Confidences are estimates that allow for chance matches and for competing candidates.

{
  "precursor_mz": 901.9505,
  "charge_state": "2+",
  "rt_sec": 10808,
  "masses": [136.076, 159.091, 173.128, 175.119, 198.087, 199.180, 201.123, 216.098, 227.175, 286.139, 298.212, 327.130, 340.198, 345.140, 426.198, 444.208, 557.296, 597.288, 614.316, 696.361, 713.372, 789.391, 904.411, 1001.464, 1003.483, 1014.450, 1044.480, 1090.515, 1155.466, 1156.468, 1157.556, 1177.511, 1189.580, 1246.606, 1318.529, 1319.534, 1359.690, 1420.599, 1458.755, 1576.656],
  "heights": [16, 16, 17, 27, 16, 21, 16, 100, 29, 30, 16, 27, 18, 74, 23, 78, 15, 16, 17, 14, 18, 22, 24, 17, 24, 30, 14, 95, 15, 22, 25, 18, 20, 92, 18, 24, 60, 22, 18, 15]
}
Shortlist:
1) NTEVLGVSVDSQFSHLA	almost certain
Modifications: none
Intensity explained: 64%
Backbone bonds with an ion: 10 of 16
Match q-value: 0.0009
Neutral mass: 1801.886 Da
Specificity: one end was not made by the enzyme
Stretches of unproven order: N1-T2, S11-S14, H15-A17
Fragment assignments: 216.098 [b2]; 1090.515 [y10]; 1246.606 [y12]; 444.208 [b4]; 345.140 [b3]; 1359.690 [y13]; 327.130 [b3-H2O]; 904.411 [y8]; 1003.483 [y9]; 426.198 [b4-H2O]; 789.391 [y7]; 1189.580 [y11]; 340.198 [y3]; 1458.755 [y14]; 614.316 [b6]; 597.288 [b6-NH3]; 198.087 [b2-H2O]; 557.296 [b5]; 696.361 [b7-NH3]

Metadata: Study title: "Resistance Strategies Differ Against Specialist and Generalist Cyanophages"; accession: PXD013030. Sample conditions: organism: Synechococcus; treatment: cyanophage infection. Protease used: trypsin. Instrument used: Q Exactive. Fragmentation used: HCD.